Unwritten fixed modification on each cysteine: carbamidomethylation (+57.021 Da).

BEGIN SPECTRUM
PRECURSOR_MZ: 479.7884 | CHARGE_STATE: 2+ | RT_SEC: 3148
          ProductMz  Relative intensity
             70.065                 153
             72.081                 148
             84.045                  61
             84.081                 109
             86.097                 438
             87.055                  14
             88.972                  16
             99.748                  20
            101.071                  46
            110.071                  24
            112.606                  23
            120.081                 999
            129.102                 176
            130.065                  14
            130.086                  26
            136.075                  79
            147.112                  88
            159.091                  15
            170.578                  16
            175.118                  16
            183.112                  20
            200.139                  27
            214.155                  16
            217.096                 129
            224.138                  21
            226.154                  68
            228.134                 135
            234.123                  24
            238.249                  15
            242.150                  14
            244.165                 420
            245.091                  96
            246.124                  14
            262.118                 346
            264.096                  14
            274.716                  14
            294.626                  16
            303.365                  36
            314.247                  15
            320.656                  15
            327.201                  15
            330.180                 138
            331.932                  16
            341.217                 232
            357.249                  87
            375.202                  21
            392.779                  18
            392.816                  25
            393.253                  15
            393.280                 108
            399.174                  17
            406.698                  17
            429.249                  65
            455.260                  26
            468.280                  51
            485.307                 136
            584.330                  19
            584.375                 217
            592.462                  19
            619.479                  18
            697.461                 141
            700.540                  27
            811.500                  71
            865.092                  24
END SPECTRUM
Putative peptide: FNIVQLPK
Confidence: 0.99
Chemical formula: C46H75N11O11; Calculated mass: 957.5648 Da; Precursor mass error: -2.6 ppm; Backbone bonds with an ion: 7 of 7; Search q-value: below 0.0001; Protein match: Polypyrimidine tract binding protein, putative (A0A3Q0KMW9); Residues: 484-491; Taxon: Schistosoma mansoni
Explained peaks: 147.112 (y1) | 244.165 (y2) | 357.249 (y3) | 485.307 (y4) | 584.375 (y5) | 697.461 (y6) | 811.500 (y7) | 262.118 (b2) | 375.202 (b3) | 129.102 (y1-H2O) | 130.086 (y1-NH3) | 226.154 (y2-H2O) | 468.280 (y4-NH3) | 245.091 (b2-NH3) | 234.123 (a2) | 200.139 (internal-NI-CO) | 214.155 (internal-QL-CO) | 228.134 (internal-NI) | 242.150 (internal-QL) | 327.201 (internal-NIV) | 341.217 (internal-IVQ) | 455.260 (internal-NIVQ) | 70.065 (imm. P) | 72.081 (imm. V) | 84.045 (imm. Q-NH3) | 84.081 (imm. K-NH3) | 86.097 (imm. L/I) | 87.055 (imm. N) | 101.071 (imm. Q) | 120.081 (imm. F)

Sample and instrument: Species of origin: Schistosoma mansoni. Experimental condition: material: esophageal fragment of adult worm; time: adult, 45 days after mouse infection. Peptides were produced with trypsin as the protease. Instrument: Q Exactive HF.